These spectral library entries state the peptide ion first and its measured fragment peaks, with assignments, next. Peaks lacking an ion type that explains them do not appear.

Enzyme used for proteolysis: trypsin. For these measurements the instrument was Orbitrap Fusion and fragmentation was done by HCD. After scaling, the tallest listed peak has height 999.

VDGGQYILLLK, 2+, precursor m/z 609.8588
129.102 440 y1-H2O
147.113 357 y1
187.108 566 a2
215.103 816 b2
260.197 518 y2
340.261 448 internal-ILL
373.282 285 y3
486.367 383 y4
599.449 337 y5
762.517 823 y6
1004.615 999 y9
1119.642 736 y10
1120.644 898 y10 M+1
Match probability: 99%

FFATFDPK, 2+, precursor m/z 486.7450
101.107 11 K immonium
120.081 999 F immonium
129.102 87 y1-H2O
130.086 38 y1-NH3
145.097 22 internal-AT-CO
147.113 90 y1
173.092 22 internal-AT
226.155 112 y2-H2O
244.166 829 y2
263.103 34 internal-FD
267.149 441 a2
295.145 132 b2
359.193 41 y3
364.151 34 internal-TFD
435.190 29 internal-ATFD
607.311 49 y5
678.346 197 y6
825.417 65 y7
Match probability: 99%